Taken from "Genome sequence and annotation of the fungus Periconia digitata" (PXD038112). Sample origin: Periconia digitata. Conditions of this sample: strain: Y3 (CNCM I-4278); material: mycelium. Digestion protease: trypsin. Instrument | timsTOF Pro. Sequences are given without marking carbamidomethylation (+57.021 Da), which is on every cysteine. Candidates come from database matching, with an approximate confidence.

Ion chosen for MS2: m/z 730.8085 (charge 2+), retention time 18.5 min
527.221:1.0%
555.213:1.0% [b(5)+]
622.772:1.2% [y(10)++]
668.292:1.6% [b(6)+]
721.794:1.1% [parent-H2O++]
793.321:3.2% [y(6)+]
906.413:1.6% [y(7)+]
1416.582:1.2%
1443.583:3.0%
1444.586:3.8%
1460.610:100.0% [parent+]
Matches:
- SESNHLWEMDGR (prob. 90%)
PTMs: none
Molecular formula: C60H89N19O22S
Monoisotopic mass: 1459.6150 Da
Precursor error: -8.6 ppm
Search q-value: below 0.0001
From protein: Ubiquitin carboxyl-terminal hydrolase (PDIGIT_LOCUS1918, A0A9W4XEG6)
Organism: Periconia digitata
Observed mass: 1459.602 Da
Order not shown by the fragments: S1-E2, S3-H5, W7-R12